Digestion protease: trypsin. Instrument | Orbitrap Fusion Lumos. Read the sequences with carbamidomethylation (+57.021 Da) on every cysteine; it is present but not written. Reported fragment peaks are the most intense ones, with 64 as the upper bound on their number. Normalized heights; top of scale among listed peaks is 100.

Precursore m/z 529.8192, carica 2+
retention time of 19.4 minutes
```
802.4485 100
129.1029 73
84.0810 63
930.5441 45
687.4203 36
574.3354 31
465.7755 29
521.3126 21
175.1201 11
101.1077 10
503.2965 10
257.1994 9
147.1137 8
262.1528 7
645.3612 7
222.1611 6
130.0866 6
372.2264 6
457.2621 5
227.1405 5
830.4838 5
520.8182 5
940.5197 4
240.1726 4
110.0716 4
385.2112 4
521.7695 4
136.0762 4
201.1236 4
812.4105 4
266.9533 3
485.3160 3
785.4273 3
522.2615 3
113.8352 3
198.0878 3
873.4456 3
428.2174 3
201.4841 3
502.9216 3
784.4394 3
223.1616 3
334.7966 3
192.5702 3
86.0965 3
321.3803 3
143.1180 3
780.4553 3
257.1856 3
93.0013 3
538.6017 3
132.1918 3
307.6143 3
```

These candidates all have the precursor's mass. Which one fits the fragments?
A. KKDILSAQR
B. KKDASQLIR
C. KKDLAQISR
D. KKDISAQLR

C: KKDLAQISR. How many b and y ions does each candidate match? 9 for A, 7 for B, 11 for C and 9 for D.

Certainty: 99%
Fragment annotation: imm K-NH3 at 84.0810, imm L/I at 86.0965, a1 at 101.1077, y1 at 175.1201, internal-IS at 201.1236, b2-NH3 at 240.1726, b2 at 257.1994, y2 at 262.1528, b3 at 372.2264, internal-DLAQ at 428.2174, y8-NH3++ at 457.2621, y8++ at 465.7755, b4 at 485.3160, y4 at 503.2965, precursor-H2O++ at 520.8182, precursor-NH3++ at 521.3126, y5 at 574.3354, y6 at 687.4203, y7-H2O at 784.4394, y7-NH3 at 785.4273, y7 at 802.4485, y8 at 930.5441